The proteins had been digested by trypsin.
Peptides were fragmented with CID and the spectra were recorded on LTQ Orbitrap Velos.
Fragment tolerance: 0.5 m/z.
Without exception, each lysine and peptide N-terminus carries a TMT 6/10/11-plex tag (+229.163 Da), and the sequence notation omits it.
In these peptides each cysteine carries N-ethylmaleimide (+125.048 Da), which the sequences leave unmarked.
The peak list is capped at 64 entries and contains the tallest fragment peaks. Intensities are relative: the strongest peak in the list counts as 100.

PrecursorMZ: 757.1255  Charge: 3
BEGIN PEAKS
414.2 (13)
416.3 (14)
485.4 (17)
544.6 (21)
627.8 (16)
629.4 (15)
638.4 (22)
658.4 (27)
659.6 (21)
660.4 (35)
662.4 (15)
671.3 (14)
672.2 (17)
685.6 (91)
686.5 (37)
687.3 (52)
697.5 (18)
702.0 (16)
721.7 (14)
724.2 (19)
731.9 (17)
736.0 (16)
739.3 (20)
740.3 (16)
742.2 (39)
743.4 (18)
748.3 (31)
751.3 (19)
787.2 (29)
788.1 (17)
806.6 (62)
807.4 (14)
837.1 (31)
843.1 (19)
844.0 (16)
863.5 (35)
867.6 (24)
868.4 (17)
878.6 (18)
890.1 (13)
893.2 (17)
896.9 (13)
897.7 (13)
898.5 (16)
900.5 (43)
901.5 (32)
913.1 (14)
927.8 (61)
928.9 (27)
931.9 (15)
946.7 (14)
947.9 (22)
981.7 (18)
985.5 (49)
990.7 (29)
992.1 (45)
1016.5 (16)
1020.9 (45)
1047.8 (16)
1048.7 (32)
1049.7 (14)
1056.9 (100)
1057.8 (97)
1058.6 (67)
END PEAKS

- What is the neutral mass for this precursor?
  The m/z less the proton mass (1.00728), all multiplied by 3, is 2268.355 Da.

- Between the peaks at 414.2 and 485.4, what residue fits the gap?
  That is a gap of 71.2, so it matches alanine (A) (residue mass 71.0).

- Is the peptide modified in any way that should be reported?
  No, nothing to report.

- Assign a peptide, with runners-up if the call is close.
  1) ALAVLAEKDLELEQLR - 99%

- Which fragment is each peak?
  416.3	y_3 +QLR
658.4	y_5 +LE
900.5	y_7 +LE
687.3	y_9++ +KD
893.2	y_13++
985.5	y_15++ +LA
414.2	b_2 +AL
485.4	b_3 +A
697.5	b_5 +VL
897.7	b_7 +AE
627.8	b_8++ +K
685.6	b_9++ +D
742.2	b_10++ +L
806.6	b_11++ +E
863.5	b_12++ +L
927.8	b_13++ +E
787.2	y_11++ or y_6

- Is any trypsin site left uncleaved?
  Yes; the enzyme missed 1, after K8.